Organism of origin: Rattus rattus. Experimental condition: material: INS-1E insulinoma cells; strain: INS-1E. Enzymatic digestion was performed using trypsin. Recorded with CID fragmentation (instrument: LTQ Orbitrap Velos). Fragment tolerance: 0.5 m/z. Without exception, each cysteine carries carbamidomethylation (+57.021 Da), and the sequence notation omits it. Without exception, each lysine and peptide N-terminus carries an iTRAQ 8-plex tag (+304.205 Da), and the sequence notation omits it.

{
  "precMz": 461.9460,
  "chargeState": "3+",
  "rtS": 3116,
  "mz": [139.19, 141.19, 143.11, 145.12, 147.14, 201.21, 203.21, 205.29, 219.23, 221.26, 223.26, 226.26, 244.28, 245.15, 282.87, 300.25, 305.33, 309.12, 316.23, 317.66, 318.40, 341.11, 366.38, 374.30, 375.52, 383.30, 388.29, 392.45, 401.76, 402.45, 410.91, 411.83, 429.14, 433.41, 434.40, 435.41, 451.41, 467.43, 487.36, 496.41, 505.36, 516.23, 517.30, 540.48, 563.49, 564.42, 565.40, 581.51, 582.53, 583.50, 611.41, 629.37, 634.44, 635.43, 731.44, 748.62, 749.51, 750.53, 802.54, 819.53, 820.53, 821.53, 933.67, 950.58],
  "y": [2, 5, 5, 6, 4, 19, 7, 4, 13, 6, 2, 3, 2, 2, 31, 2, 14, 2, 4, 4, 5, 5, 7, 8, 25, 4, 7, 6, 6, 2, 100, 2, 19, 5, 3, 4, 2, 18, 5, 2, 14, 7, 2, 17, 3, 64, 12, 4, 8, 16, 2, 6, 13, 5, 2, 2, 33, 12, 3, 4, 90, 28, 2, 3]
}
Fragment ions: 226.26 [y1^2], 282.87 [y2^2], 375.52 [b4^2], 392.45 [b1], 401.76 [b5-H2O^2], 410.91 [b5^2], 433.41 [y1-H2O], 451.41 [y1], 467.43 [b6^2], 487.36 [b2-H2O], 505.36 [b2], 564.42 [y2], 565.40 [y2 isotope], 634.44 [b3], 731.44 [b4-H2O], 749.51 [b4], 820.53 [b5], 821.53 [b5 isotope], 933.67 [b6]
Best hit: SLEDALK, probability 0.98
Formula: C47[13C]14H106N14[15N]2O19 | Precursor error: -5.0 ppm | Share of listed intensity explained: 64% | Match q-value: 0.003